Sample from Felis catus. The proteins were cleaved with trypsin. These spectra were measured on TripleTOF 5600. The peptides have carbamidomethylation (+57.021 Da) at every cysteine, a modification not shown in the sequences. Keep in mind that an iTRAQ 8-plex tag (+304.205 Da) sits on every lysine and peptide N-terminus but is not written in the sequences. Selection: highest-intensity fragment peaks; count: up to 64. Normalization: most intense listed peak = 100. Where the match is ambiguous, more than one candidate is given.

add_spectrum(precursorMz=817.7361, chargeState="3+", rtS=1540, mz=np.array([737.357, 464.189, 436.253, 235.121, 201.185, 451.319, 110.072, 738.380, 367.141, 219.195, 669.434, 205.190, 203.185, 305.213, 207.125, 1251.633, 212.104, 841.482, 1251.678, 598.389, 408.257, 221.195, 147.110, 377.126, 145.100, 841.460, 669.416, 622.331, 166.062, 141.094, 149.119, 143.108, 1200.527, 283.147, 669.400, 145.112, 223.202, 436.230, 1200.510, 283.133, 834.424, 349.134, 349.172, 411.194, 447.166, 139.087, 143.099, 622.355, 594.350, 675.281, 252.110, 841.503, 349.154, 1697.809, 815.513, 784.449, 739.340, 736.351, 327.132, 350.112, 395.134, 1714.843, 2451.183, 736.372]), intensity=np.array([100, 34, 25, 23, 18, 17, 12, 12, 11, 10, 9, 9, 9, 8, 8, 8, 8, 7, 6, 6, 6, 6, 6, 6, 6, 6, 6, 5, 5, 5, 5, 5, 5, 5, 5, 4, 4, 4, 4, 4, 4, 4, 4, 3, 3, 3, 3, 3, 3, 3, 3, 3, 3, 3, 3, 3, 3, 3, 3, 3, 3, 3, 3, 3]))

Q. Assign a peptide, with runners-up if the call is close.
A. MWDPHNDPNAQGDAFK, probability 0.99

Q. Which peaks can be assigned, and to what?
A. imm H at 110.07, internal PH-CO at 207.13, internal PN at 212.10, internal PH at 235.12, internal HN at 252.11, tag ion at 305.21, internal NDP at 327.13, a1 at 408.26, b1 at 436.25, y1 at 451.32, internal DPHN at 464.19, y2 at 598.39, b2 at 622.33, y3 at 669.42, internal PHNDPN at 675.28, b3 at 737.36, y4 at 784.45, b4 at 834.42, y5 at 841.48, b7 at 1200.53, y9 at 1251.68, y13-NH3 at 1697.81, y13 at 1714.84, prec at 2451.18

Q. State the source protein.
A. U1 small nuclear ribonucleoprotein 70 kDa (SNRNP70, A0ABI7YGJ2), residues 88 to 103.

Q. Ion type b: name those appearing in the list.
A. b1, b2, b3, b4 and b7.

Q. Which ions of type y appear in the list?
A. y1, y2, y3, y4, y5, y9 and y13.

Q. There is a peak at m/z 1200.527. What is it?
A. The annotation at m/z 1200.527 is b7, which stands for the first 7 residues (MWDPHND), charge 1+.